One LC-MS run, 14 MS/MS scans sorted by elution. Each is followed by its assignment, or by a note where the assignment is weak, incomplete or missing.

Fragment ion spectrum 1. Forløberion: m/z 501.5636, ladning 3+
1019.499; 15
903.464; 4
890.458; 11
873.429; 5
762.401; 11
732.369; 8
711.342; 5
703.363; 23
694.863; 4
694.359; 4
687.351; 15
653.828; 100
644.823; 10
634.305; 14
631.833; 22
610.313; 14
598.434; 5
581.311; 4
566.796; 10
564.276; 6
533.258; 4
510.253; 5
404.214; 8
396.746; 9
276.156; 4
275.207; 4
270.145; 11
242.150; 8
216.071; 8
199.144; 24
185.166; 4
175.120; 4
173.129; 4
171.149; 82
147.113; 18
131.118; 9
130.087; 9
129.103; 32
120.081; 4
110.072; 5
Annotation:
- y6, 732.37
- y4, 564.28
- immonium H, 110.07
- y1, 175.12
Call: SGTEQMHPAPYER [leaning, 75%]
Likely interfering peptide: VVSSIEQKTEGAEK, charge 3, m/z 502.27; its peaks: y1 147.11, b2 199.14, y2 276.16, y4 404.21, y5 533.26, y6 634.31, y7 762.40, y8 890.46, y9 1019.50

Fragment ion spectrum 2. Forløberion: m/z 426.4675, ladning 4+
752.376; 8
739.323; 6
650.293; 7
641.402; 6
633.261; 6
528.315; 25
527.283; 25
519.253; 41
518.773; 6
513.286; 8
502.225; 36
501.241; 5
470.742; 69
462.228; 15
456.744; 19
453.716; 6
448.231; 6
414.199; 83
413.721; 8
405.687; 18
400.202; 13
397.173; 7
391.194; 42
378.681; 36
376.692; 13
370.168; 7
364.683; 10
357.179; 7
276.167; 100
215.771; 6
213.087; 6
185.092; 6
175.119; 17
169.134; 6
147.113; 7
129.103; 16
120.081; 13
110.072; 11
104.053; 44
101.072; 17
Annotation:
- y2, 276.17
- b8(2+), 414.20
- b9(2+), 470.74
- immonium M, 104.05
- y3, 391.19
- y4, 519.25
- b7(2+), 378.68
- y4-NH3, 502.23
- b10(2+), 527.28
- b8-NH3(2+), 405.69
- y1, 175.12
- immonium Q, 101.07
- b9-NH3(2+), 462.23
- immonium H, 110.07
- y5, 650.29
- b7-NH3(2+), 370.17
- b10-NH3(2+), 518.77
- b4, 448.23
- y5-NH3, 633.26
- b7-NH3, 739.32
- y4-H2O, 501.24
Call: NPVHNGHALLMQDTR [confident, 99%]
Elemental formula: C71H115N25O22S
Error: +2.3 ppm
Matched intensity: 76%
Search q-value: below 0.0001

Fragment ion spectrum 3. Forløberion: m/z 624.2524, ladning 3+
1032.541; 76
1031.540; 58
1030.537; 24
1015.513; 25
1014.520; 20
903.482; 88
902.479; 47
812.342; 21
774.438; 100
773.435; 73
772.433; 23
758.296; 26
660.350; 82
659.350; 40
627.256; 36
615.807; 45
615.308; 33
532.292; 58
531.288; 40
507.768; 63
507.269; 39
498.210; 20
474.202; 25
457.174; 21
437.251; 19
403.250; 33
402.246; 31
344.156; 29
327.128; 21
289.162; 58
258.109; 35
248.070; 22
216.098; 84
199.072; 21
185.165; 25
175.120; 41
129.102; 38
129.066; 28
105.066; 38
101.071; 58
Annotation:
- y1, 175.12
- y4, 627.26
- y5, 758.30
- b2, 248.07
- y13(2+), 812.34
- y3, 498.21
Call: SC[+57.0215]TEGKGEYTMEYC[+57.0215]R [fairly confident, 90%]
Elemental formula: C75H115N21O29S3
Error: +1.2 ppm
Matched intensity: 10%
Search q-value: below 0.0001

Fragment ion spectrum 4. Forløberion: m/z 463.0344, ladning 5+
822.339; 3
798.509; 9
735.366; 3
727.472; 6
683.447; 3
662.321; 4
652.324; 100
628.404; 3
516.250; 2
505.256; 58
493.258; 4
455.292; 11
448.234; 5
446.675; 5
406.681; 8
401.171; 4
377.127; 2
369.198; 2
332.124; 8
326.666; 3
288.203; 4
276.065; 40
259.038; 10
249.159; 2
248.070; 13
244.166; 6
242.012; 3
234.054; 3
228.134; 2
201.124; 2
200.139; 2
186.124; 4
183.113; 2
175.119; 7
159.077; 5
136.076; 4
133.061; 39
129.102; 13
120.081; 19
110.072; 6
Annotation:
- y1, 175.12
- immonium H, 110.07
- y18(3+), 662.32
- y9(2+), 493.26
- y7, 735.37
- b2, 228.13
- y3, 369.20
- a2, 200.14
Call: INVMNRGDDTPLHLAASHGHR [fairly confident, 90%]
Elemental formula: C96H155N35O30S
Error: -1.9 ppm
Matched intensity: 7%
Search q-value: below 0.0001
Likely interfering peptide: KAVAISLPK, charge 2, m/z 463.81; its peaks: y2 244.17, y6 628.40, b7 683.45, y7 727.47, y8 798.51

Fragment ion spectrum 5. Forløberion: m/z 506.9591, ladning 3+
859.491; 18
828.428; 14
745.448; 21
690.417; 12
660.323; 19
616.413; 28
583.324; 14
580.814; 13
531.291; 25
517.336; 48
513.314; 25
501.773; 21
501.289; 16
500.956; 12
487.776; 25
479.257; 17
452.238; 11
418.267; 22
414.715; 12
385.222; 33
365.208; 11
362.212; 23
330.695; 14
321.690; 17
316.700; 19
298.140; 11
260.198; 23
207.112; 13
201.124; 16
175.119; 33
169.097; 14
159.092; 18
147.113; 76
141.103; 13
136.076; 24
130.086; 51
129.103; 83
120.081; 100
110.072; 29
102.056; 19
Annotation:
- immonium F, 120.08
- y1-H2O, 129.10
- y1, 147.11
- y1-NH3, 130.09
- y5, 517.34
- b3, 385.22
- b4, 513.31
- y2, 260.20
- y4, 418.27
- y7, 745.45
- b8(2+), 501.77
- immonium E, 102.06
- y8, 859.49
- b5-H2O(2+), 321.69
- prec-NH3(3+), 501.29
- y4-NH3(2+), 201.12
- b5(2+), 330.70
- prec-H2O(3+), 500.96
- b7(2+), 452.24
Call: RLDKFNEVVSALK [confident, 99%]
Elemental formula: C68H115N19O20
Error: -0.7 ppm
Matched intensity: 62%
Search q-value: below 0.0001

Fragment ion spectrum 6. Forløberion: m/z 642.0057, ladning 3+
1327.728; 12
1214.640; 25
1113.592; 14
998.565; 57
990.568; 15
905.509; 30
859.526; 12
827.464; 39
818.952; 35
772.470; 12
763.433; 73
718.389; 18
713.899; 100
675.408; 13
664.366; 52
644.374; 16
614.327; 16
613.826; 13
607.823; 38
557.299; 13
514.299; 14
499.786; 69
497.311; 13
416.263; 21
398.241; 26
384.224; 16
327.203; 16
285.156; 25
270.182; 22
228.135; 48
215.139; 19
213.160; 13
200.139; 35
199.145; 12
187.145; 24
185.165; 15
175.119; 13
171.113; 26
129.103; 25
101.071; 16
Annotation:
- y1-H2O, 129.10
- y7, 718.39
- y5, 514.30
Call: YKDGVVTIGC[+57.0215]IGFPNVGK [tentative, 60%]
Likely interfering peptide: LGVQVVITDPEKLDQIR, charge 3, m/z 641.70; its peaks: b2 171.11, y1 175.12, b3 270.18, b4 398.24, y3 416.26, b5 497.31, y5 644.37, y6 772.47, y8 998.57, y9 1113.59, y10 1214.64, y11 1327.73

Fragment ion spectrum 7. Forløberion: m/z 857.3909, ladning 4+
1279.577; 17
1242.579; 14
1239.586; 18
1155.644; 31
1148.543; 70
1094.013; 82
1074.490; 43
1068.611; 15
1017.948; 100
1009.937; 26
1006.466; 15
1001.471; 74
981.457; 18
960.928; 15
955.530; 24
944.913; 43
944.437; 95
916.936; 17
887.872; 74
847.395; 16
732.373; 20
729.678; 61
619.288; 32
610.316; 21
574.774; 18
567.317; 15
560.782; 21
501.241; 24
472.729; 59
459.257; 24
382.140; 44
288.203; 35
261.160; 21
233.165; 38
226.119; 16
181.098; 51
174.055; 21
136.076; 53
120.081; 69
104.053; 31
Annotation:
- b18(2+), 1017.95
- y10, 1001.47
- y11, 1148.54
- immonium F, 120.08
- y9(2+), 472.73
- immonium Y, 136.08
- b19(2+), 1074.49
- a2, 233.17
- y6, 619.29
- immonium M, 104.05
- y10(2+), 501.24
- y5, 459.26
- b2, 261.16
- y7, 732.37
- y11(2+), 574.77
- y12, 1279.58
- y8, 847.40
- b17(2+), 960.93
Call: LFPSGLDQKDMHGDSEYNIMFGPDIC[+57.0215]GPGTK [fairly confident, 90%]
Elemental formula: C149H224N38O49S3
Error: -0.6 ppm
Matched intensity: 49%
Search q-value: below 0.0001

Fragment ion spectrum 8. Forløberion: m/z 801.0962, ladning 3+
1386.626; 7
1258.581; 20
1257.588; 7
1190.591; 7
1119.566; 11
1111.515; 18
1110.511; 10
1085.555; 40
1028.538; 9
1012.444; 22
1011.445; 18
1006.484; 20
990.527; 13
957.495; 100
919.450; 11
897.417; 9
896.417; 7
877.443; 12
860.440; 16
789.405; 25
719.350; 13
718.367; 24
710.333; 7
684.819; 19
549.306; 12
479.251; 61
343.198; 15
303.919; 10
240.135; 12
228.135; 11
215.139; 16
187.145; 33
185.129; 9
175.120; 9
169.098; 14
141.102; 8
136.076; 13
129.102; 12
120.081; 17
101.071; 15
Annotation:
- y10, 957.50
- y10(2+), 479.25
- y12, 1085.56
- y8, 789.41
- y7, 718.37
- immonium F, 120.08
- y9, 860.44
- int AP, 169.10
- b9, 990.53
- b2-H2O, 240.14
- b8, 877.44
- int LN, 228.14
- int LA, 185.13
- y1, 175.12
- y11, 1028.54
- int AP-CO, 141.10
Call: EKSNFSLAILNVGAPAAGMNAAVR [fairly confident, 90%]
Elemental formula: C104H173N31O32S
Error: +3.5 ppm
Matched intensity: 53%
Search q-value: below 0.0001

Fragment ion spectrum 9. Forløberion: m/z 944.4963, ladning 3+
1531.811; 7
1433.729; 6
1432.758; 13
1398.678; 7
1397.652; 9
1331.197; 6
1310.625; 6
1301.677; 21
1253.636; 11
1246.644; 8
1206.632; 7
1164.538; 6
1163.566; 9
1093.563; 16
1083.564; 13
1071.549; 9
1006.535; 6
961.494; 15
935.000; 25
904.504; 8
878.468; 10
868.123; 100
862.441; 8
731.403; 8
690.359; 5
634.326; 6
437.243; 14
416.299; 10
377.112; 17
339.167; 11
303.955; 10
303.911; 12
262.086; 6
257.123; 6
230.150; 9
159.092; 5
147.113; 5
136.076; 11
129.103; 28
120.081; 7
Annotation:
- y23(3+), 868.12
- y1-H2O, 129.10
- y23(2+), 1301.68
- y9, 1093.56
- int PPLE, 437.24
- y19(2+), 1083.56
- immonium Y, 136.08
- y7, 878.47
- y3, 416.30
- b2, 230.15
- y6, 731.40
- immonium F, 120.08
- y8, 1006.54
- y1, 147.11
Call: TKPPLEPGTVLYEAELSQFAEDIRK [fairly confident, 90%]
Elemental formula: C128H203N31O41
Error: -2.9 ppm
Matched intensity: 52%
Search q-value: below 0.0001
Likely interfering peptide: TC[+57.0215]DISFSDPDDLLNFK, charge 2, m/z 943.93; its peaks: b2 262.09, b3 377.11, y8 961.49, y10 1163.57, y11 1310.63, y12 1397.65

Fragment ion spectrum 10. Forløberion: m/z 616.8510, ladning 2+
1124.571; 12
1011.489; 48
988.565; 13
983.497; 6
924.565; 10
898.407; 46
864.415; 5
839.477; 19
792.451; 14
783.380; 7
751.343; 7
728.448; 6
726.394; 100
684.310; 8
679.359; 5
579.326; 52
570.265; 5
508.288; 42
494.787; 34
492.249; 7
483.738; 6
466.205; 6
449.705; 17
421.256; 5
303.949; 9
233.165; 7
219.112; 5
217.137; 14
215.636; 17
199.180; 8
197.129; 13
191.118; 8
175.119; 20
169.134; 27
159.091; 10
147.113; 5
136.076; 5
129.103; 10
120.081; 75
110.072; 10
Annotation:
- y8(2+), 494.79
- y1, 175.12
- a2, 217.14
- y6, 792.45
- y8, 988.57
- y8-CH4SO, 924.57
- y6-CH4SO, 728.45
- y5, 679.36
Call: LMPVIM[+15.9949]IIMR [tentative, 60%] or LMPVIMIIM[+15.9949]R [doubtful, 30%]
Same sequence; the site is what is uncertain.
Likely interfering peptide: FGVEHNVDIIFASFVR, charge 3, m/z 617.33; its peaks: y3 421.26, y4 508.29, b5 570.27, y5 579.33, b6 684.31, y6 726.39, b7 783.38, y7 839.48, b8 898.41, b9 1011.49, b10 1124.57

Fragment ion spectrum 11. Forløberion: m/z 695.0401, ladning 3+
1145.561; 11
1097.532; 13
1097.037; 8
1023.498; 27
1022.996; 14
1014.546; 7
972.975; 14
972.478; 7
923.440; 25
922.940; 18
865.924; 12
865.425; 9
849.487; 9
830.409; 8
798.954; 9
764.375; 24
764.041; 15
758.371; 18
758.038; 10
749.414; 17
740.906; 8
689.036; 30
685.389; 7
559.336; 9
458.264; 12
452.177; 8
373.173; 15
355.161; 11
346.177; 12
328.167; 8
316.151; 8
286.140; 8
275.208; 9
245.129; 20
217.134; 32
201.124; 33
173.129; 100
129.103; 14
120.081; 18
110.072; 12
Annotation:
- prec-H2O(3+), 689.04
- y13(2+), 749.41
- y14(2+), 798.95
- y15(2+), 849.49
- y13-NH3(2+), 740.91
- y12(2+), 685.39
- y9, 1014.55
Call: QGAETVQELLEVAKDSIPR [fairly confident, 90%]
Elemental formula: C89H151N25O32
Error: +1.3 ppm
Matched intensity: 14%
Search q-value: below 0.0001

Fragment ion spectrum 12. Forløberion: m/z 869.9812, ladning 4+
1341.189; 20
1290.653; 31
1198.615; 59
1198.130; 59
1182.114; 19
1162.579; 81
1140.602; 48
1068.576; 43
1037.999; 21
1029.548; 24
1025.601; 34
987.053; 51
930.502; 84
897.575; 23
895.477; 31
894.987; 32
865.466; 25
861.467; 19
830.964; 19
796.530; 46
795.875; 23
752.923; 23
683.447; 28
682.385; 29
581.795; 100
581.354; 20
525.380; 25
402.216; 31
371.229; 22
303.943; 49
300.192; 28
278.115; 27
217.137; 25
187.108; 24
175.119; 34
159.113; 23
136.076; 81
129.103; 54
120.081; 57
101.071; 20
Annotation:
- y16(2+), 930.50
- immonium Y, 136.08
- y21(2+), 1198.13
- immonium F, 120.08
- y17(2+), 987.05
- y20(2+), 1140.60
- b8, 796.53
- y18(2+), 1068.58
- y1, 175.12
- y15(2+), 894.99
- y23(2+), 1290.65
- b7, 683.45
- b5, 525.38
- prec-H2O(4+), 865.47
- y9, 1029.55
- b9, 897.58
- int LEK, 371.23
- y24(2+), 1341.19
- immonium Q, 101.07
- y5, 581.35
Call: KVALITGITGQDGSYLAEFLLEKGYEVHGIVR [fairly confident, 90%]
Elemental formula: C159H254N40O47
Error: +7.0 ppm
Matched intensity: 52%
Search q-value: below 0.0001

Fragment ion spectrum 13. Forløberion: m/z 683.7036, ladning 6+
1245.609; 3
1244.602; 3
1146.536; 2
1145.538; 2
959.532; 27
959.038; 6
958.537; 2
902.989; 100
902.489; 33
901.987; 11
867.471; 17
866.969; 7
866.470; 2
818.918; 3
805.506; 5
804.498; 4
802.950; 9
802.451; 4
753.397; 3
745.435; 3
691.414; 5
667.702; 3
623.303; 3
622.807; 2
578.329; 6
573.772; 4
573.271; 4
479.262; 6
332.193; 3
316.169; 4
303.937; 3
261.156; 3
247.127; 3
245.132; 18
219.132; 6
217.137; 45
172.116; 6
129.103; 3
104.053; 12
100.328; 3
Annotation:
- y27(3+), 959.53
- immonium M, 104.05
- b13(2+), 753.40
- y1-H2O, 129.10
- b14(2+), 818.92
- b15-H2O(2+), 866.47
Call: LHVDPENFRLLGNMIVIVLGHHLGKDFTPAAQAAFQK [tentative, 60%]
Likely interfering peptide: MLAEDELRDAVLLVFANK, charge 3, m/z 683.04; its peaks: b2 245.13, y2 261.16, b3 316.17, y3 332.19, y4 479.26, y5 578.33, y6 691.41, y7 804.50

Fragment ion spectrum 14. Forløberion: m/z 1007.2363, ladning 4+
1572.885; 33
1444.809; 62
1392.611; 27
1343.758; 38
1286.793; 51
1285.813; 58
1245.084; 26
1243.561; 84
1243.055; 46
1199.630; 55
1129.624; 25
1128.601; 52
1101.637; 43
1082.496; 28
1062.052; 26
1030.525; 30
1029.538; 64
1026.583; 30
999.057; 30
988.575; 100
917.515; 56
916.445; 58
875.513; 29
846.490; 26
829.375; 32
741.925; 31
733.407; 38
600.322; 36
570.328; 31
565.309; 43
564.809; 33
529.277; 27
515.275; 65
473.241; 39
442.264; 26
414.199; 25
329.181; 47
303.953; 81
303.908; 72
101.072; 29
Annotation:
- y20(2+)+i, 1243.56
- b10(2+), 515.28
- b10, 1029.54
- b9, 916.45
- b12, 1199.63
- b11, 1128.60
- y20(2+), 1243.06
- b11(2+)+i, 565.31
- int DPFI, 473.24
- b12(2+), 600.32
- b11(2+), 564.81
- immonium Q, 101.07
- y9, 1082.50
- y11, 1392.61
- y5, 529.28
- int AIND, 414.20
Call: AAIC[+57.0215]SGKVEIVAINDPFIDLNYMVYM[+15.9949]FQYDSTHGK [doubtful, 35%] or AAIC[+57.0215]SGKVEIVAINDPFIDLNYM[+15.9949]VYMFQYDSTHGK [doubtful, 25%]
Same sequence; the site is what is uncertain.

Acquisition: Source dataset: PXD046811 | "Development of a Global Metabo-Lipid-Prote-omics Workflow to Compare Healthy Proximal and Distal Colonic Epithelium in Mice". Organism of origin: Mus musculus. Experimental condition: genotype: wild type; health: healthy. Protein digestion was performed with trypsin. Which instrument and fragmentation? Q Exactive HF-X and HCD.